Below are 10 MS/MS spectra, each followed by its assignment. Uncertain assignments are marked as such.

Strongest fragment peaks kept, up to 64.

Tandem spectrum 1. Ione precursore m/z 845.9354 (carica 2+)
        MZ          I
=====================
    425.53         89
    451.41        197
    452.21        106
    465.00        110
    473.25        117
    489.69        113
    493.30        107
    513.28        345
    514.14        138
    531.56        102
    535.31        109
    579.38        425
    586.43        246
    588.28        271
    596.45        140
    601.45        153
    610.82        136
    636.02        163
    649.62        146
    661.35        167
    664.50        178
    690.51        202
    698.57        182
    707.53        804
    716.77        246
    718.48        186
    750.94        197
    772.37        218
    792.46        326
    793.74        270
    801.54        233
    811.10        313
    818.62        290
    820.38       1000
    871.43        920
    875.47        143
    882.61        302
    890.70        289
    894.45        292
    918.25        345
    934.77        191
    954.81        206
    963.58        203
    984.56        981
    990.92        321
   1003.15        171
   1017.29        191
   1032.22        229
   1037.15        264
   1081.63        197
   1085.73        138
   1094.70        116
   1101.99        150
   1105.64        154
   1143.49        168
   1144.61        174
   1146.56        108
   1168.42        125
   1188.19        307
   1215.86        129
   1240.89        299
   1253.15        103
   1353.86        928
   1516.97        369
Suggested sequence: [+27.9949]-TVEDLDGLIQQIYR - fairly high, 90%
Calculated monoisotopic mass: 1689.8574 Da | Precursor neutral mass: 1689.856 Da
Annotated peaks: [(820.38, "y6"), (984.56, "b9"), (1353.86, "b12"), (871.43, "b8"), (707.53, "y5"), (579.38, "y4"), (1516.97, "b13"), (990.92, "y8"), (1240.89, "b11"), (586.43, "b5"), (690.51, "y5-NH3"), (451.41, "y3"), (1105.64, "y9"), (473.25, "b4"), (1094.70, "b10-H2O")]

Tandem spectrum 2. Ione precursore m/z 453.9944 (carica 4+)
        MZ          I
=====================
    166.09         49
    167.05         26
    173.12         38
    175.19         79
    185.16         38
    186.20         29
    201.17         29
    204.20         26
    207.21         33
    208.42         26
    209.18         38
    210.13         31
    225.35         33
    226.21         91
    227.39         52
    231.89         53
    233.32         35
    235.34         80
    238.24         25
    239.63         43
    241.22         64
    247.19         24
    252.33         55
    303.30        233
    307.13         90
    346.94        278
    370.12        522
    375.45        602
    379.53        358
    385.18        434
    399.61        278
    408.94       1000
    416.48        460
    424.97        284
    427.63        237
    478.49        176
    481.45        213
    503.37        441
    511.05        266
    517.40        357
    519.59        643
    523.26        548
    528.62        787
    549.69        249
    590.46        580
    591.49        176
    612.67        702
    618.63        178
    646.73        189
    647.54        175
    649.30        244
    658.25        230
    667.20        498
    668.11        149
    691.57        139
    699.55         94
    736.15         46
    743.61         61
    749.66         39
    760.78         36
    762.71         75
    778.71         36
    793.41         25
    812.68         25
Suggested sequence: [+27.9949]-RPAQPHRPSPASSLQR - medium, 80%
Precursor neutral mass: 1811.948 Da
Annotated peaks: [(408.94, "b11 3+"), (528.62, "b9 2+"), (612.67, "b11 2+"), (519.59, "b9-H2O 2+"), (590.46, "y5"), (667.20, "y12 2+"), (416.48, "y3"), (503.37, "y4"), (385.18, "b10 3+"), (303.30, "y2"), (481.45, "b4"), (618.63, "y11 2+"), (591.49, "y5 isotope"), (699.55, "b13 2+"), (175.19, "y1"), (241.22, "b4 2+"), (252.33, "y4 2+"), (185.16, "b1")]

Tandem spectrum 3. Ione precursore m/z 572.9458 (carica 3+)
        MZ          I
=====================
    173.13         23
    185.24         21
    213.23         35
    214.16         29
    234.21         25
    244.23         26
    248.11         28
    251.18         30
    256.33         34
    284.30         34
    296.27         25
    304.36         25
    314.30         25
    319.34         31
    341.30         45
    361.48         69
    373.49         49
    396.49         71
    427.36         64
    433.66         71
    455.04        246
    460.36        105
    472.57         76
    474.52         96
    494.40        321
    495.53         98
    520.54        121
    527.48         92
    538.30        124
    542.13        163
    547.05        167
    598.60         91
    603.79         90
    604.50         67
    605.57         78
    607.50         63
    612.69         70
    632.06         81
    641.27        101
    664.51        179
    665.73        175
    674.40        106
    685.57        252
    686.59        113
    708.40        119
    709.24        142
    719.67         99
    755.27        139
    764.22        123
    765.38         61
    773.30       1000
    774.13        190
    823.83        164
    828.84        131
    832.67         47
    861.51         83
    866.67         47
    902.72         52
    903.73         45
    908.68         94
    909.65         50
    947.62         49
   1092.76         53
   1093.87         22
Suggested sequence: ATEEH[+57.0215]PSPFGIPYSK - very low, 35%; else ATEE[+57.0215]HPSPFGIPYSK - very low, 35%; else ATE[+57.0215]EHPSPFGIPYSK - very low, 5%
Localization is not certain.
Precursor neutral mass: 1715.816 Da
Annotated peaks for the leading candidate: [(773.30, "y13 2+"), (494.40, "y4"), (455.04, "y8 2+"), (664.51, "y6"), (547.05, "y10 2+ or b10-H2O 2+"), (823.83, "y14 2+"), (764.22, "y13-H2O 2+"), (708.40, "y12 2+"), (495.53, "y4 isotope"), (908.68, "y8"), (527.48, "b9 2+"), (612.69, "b11 2+"), (607.50, "y5"), (1092.76, "y10"), (909.65, "y8 isotope"), (284.30, "b3-H2O"), (234.21, "y2"), (173.13, "b2"), (1093.87, "y10 isotope")]

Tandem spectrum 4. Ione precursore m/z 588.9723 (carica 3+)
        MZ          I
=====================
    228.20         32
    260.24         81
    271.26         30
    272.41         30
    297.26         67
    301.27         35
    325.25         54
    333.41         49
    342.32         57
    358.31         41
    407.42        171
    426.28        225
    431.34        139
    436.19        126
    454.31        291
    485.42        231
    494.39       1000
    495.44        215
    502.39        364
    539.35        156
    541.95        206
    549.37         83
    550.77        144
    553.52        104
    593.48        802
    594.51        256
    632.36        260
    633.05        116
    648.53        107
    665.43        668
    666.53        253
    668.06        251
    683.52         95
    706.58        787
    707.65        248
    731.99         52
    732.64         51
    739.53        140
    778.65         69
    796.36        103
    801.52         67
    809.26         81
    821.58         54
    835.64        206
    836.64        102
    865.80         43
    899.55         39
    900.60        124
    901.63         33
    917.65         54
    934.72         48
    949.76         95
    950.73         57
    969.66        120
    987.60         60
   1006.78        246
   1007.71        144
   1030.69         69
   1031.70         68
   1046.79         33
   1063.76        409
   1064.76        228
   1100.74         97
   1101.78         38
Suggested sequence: N[+0.9840]GFRPLDVSLYAQQR - fairly high, 90%
Calculated monoisotopic mass: 1763.8955 Da | Precursor neutral mass: 1763.895 Da
Annotated peaks: [(494.39, "b9 2+"), (665.43, "y5"), (502.39, "y4"), (632.36, "b11 2+"), (666.53, "y5 isotope"), (668.06, "b12 2+"), (485.42, "b9-H2O 2+ or y4-NH3"), (541.95, "b10-H2O 2+"), (550.77, "b10 2+ or y14 3+"), (431.34, "y3"), (900.60, "b8"), (796.36, "b14 2+"), (1100.74, "b10"), (778.65, "y6"), (801.52, "b7"), (987.60, "b9"), (731.99, "b13 2+"), (333.41, "y5 2+"), (1101.78, "b10 isotope"), (901.63, "b8 isotope")]

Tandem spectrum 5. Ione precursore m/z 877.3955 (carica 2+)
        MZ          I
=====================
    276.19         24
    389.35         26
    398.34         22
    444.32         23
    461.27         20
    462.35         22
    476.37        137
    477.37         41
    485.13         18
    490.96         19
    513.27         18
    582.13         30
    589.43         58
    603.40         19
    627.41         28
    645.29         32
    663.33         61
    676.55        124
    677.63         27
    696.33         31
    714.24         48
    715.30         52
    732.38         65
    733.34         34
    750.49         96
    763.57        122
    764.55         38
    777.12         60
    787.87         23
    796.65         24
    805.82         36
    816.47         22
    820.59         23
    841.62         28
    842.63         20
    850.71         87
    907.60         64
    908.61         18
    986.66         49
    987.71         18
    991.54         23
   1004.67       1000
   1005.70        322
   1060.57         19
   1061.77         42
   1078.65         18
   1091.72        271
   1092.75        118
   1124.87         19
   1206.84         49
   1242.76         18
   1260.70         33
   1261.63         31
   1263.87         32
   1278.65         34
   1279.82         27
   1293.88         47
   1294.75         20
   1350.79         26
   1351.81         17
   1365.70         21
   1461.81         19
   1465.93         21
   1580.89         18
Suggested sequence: [+57.0215]-GSSGDSDSPGSSSLSLTR - low, 60%; else GSSGD[+57.0215]SDSPGSSSLSLTR - very low, 20%
Localization is not certain.
Precursor neutral mass: 1752.776 Da
Annotated peaks for the leading candidate: [(1004.67, "y10"), (1005.70, "y10 isotope"), (1091.72, "y11"), (476.37, "y4"), (676.55, "y6"), (763.57, "y7"), (1092.75, "y11 isotope"), (750.49, "b8"), (850.71, "y8"), (732.38, "b8-H2O"), (907.60, "y9"), (663.33, "b7"), (777.12, "y16 2+"), (589.43, "y5"), (986.66, "y10-H2O"), (1206.84, "y12"), (1293.88, "y13"), (477.37, "y4 isotope"), (764.55, "y7 isotope"), (733.34, "b8-H2O isotope"), (1278.65, "b14"), (1260.70, "b14-H2O"), (645.29, "b7-H2O"), (1279.82, "b14 isotope"), (677.63, "y6 isotope"), (389.35, "y3"), (276.19, "y2"), (991.54, "b11"), (820.59, "y17 2+"), (1465.93, "y15"), (1365.70, "b15"), (1294.75, "y13 isotope"), (461.27, "b5"), (1060.57, "b12-H2O"), (908.61, "y9 isotope")]

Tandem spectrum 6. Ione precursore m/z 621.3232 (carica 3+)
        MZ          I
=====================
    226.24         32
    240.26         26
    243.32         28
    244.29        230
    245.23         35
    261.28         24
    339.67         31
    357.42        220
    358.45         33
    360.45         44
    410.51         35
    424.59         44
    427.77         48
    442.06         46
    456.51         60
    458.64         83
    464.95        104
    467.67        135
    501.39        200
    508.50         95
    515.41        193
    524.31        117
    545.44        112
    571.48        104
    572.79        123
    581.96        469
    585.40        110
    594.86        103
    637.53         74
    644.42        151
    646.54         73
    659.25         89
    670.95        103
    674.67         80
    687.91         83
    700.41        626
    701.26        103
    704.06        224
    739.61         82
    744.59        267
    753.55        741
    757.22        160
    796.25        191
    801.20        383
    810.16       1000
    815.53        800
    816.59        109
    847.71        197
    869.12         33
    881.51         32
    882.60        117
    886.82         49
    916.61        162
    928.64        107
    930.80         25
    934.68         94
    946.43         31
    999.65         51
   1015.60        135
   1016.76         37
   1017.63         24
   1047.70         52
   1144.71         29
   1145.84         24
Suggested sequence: TRAEEIFSLDEDVLPK - high, 99%
Calculated monoisotopic mass: 1860.9469 Da | Precursor neutral mass: 1860.948 Da
Annotated peaks: [(810.16, "b14 2+"), (815.53, "y7"), (753.55, "b13 2+"), (700.41, "y6 or b6"), (581.96, "y10 2+ or b10 2+"), (801.20, "b14-H2O 2+"), (744.59, "b13-H2O 2+"), (244.29, "y2"), (704.06, "b12 2+"), (357.42, "y3"), (847.71, "b7"), (515.41, "b9-H2O 2+"), (916.61, "b8-H2O"), (1015.60, "y9"), (467.67, "b8 2+"), (524.31, "b9 2+"), (816.59, "y7 isotope"), (928.64, "y8"), (464.95, "y8 2+"), (571.48, "y5"), (508.50, "y9 2+"), (934.68, "b8"), (637.53, "b11-H2O 2+"), (646.54, "b11 2+"), (456.51, "y4"), (1047.70, "b9"), (424.59, "b7 2+"), (1016.76, "y9 isotope"), (358.45, "y3 isotope"), (226.24, "y2-H2O"), (240.26, "b2-H2O")]

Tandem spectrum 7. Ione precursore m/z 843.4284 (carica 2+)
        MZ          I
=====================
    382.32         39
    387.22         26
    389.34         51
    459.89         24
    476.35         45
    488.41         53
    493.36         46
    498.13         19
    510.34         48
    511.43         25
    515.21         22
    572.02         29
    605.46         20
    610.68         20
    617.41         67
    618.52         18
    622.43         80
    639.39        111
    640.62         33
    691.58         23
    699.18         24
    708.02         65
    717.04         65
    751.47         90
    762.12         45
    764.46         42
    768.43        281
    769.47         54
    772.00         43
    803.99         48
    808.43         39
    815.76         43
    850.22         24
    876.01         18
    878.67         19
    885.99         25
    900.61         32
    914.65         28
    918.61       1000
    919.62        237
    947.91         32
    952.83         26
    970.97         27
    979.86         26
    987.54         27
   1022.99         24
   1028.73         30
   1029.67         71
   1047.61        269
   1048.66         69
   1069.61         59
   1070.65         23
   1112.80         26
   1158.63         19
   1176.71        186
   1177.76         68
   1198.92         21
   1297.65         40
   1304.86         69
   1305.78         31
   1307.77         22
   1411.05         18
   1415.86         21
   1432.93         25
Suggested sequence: [+26.0157]-INQQEEPGFEVITR - medium, 80%
Precursor neutral mass: 1684.842 Da
Annotated peaks: [(918.61, "y8"), (768.43, "b6"), (1047.61, "y9"), (919.62, "y8 isotope"), (1176.71, "y10"), (639.39, "b5"), (751.47, "b6-NH3"), (622.43, "b5-NH3"), (1029.67, "y9-H2O"), (1304.86, "y11"), (1048.66, "y9 isotope"), (1177.76, "y10 isotope"), (617.41, "y5"), (717.04, "y12 2+"), (1069.61, "b9"), (769.47, "b6 isotope"), (488.41, "y4"), (389.34, "y3"), (510.34, "b4"), (493.36, "b4-NH3"), (764.46, "y6"), (1297.65, "b11"), (382.32, "b3"), (900.61, "y8-H2O"), (1305.78, "y11 isotope"), (1432.93, "y12"), (459.89, "y8 2+"), (1070.65, "b9 isotope"), (1158.63, "y10-H2O"), (618.52, "y5 isotope")]

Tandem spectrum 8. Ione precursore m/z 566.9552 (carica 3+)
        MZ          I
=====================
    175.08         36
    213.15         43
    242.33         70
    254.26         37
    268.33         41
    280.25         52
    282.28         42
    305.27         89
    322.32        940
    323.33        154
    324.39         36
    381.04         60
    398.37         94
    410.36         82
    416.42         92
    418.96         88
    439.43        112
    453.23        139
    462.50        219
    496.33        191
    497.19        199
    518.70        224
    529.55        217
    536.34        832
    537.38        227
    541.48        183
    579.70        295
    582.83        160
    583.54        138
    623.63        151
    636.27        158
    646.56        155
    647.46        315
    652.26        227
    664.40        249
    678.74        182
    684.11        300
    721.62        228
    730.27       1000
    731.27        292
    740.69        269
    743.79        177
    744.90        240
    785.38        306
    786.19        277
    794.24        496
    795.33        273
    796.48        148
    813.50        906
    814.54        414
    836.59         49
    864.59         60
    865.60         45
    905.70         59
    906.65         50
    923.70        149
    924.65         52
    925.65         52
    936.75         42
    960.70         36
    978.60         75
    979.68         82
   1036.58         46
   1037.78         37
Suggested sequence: ATEPPSPDAGELSLASR via the M+1 peak - very low, 35%
Precursor neutral mass: 1697.844 Da (M+1 peak)
Annotated peaks: [(462.50, "b10 2+"), (496.33, "b5"), (646.56, "y6"), (453.23, "b10-H2O 2+"), (583.54, "b12 2+"), (398.37, "b8 2+"), (381.04, "b4-H2O"), (175.08, "y1")]

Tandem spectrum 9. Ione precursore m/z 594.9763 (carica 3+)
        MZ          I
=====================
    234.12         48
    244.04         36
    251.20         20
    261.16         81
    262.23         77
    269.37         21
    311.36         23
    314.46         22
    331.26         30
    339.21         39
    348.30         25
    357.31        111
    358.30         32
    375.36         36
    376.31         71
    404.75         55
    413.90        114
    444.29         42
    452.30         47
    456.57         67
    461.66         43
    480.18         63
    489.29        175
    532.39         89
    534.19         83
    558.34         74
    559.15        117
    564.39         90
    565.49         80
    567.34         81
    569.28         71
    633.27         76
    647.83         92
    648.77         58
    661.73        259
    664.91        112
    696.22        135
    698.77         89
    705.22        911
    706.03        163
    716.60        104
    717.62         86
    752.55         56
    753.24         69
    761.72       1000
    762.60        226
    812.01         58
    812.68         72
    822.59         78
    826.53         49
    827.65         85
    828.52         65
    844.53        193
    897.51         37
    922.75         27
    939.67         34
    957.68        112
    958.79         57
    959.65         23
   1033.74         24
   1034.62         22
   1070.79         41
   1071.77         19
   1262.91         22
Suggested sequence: C[+57.0215]TLSGGHLIQQVIN[+0.9840]GGK - high, 98%
Calculated monoisotopic mass: 1781.9094 Da | Precursor neutral mass: 1781.907 Da
Annotated peaks: [(761.72, "y15 2+"), (705.22, "y14 2+"), (661.73, "y13 2+"), (844.53, "y8"), (489.29, "y5"), (413.90, "b8 2+"), (957.68, "y9"), (357.31, "b7 2+ or b3-H2O"), (716.60, "y7"), (647.83, "b12 2+"), (534.19, "b10 2+"), (261.16, "y3"), (558.34, "b6-H2O"), (376.31, "y4"), (812.01, "y16 2+"), (958.79, "y9 isotope"), (826.53, "b8"), (234.12, "a2"), (444.29, "b4-H2O"), (1070.79, "y10"), (375.36, "b3"), (939.67, "b9"), (1071.77, "y10 isotope")]

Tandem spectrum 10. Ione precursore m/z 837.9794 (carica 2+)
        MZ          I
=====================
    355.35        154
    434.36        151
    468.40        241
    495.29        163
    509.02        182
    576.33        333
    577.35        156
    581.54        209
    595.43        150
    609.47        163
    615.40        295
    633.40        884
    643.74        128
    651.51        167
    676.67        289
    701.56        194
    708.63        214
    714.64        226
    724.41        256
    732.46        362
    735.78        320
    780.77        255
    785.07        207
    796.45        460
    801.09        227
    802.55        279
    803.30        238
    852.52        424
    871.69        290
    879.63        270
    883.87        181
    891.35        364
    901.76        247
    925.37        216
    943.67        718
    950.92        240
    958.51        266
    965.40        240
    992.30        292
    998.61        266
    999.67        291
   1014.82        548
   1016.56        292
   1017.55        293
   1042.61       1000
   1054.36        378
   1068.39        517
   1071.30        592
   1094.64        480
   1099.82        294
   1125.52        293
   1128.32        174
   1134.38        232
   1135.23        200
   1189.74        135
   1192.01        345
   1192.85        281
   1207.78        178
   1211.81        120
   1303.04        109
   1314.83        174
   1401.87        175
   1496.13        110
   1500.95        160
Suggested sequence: [+57.0215]-LALLLSQFVGSQSVR - medium, 75%
Precursor neutral mass: 1673.944 Da
Annotated peaks: [(1042.61, "b9"), (633.40, "y6"), (943.67, "b8"), (1094.64, "y10"), (796.45, "b7"), (732.46, "y7"), (576.33, "y5"), (615.40, "y6-H2O"), (1099.82, "b10"), (879.63, "y8"), (468.40, "b4"), (581.54, "b5"), (1207.78, "y11"), (1401.87, "b13"), (1314.83, "b12"), (1500.95, "b14"), (577.35, "y5 isotope"), (355.35, "b3")]

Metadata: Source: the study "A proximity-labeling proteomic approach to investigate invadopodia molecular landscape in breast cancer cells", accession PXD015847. This sample is of Homo sapiens origin. Proteolysis was carried out with trypsin. The data come from LTQ Orbitrap Velos. Fragment m/z values are accurate only to about 0.5.